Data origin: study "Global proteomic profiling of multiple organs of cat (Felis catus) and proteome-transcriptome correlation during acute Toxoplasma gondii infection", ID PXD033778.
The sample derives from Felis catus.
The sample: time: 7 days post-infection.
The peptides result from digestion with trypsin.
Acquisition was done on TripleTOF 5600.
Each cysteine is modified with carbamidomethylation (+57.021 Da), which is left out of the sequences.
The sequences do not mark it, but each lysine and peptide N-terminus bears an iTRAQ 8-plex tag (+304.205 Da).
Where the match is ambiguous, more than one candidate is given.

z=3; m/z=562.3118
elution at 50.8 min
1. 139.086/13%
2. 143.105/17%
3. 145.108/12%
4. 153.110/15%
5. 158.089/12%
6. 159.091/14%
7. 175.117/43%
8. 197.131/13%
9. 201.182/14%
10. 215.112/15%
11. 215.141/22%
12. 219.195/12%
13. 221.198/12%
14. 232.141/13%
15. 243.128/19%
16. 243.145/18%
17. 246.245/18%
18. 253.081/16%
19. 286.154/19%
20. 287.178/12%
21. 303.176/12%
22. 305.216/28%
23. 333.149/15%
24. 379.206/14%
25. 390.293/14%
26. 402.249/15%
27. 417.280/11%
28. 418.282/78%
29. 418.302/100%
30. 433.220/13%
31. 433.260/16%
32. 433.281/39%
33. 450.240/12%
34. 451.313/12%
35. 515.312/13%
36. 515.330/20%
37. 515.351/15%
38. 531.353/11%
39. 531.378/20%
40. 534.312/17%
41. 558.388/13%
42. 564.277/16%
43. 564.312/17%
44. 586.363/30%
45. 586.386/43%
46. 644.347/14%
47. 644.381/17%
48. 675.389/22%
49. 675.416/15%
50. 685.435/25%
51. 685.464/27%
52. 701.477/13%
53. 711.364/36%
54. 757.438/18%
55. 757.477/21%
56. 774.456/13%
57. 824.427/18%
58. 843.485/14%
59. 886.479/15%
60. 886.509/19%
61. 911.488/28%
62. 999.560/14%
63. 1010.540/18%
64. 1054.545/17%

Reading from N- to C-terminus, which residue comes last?
Arginine [R].

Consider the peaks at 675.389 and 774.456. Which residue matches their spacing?
Delta = 99.067; match: valine (V) (residue mass 99.068).

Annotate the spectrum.
175.12 -> y1 +R | 232.14 -> y2 +G | 379.21 -> y3 +F | 450.24 -> y4 +A | 564.28 -> y5 +N | 711.36 -> y6 +F | 824.43 -> y7 +L | 911.49 -> y8 +S | 1010.54 -> y9 +V | 433.26 -> b1 +Q | 675.39 -> b3 +EI | 774.46 -> b4 +V | 158.09 -> y1-NH3 | 215.11 -> y2-NH3 | 433.22 -> y4-NH3 | 757.44 -> b4-NH3 | 843.49 -> b5-H2O | 534.31 -> a2

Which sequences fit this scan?
  QEIVSLFNAFGR (high, 99%)

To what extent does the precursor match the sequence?
The calculated m/z is 562.3156, so the error is -6.8 ppm.

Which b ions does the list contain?
b1, b3 and b4.

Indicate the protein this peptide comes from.
ERO1-like protein alpha (ERO1A, A0ABI7WGJ7), residues 438 to 449.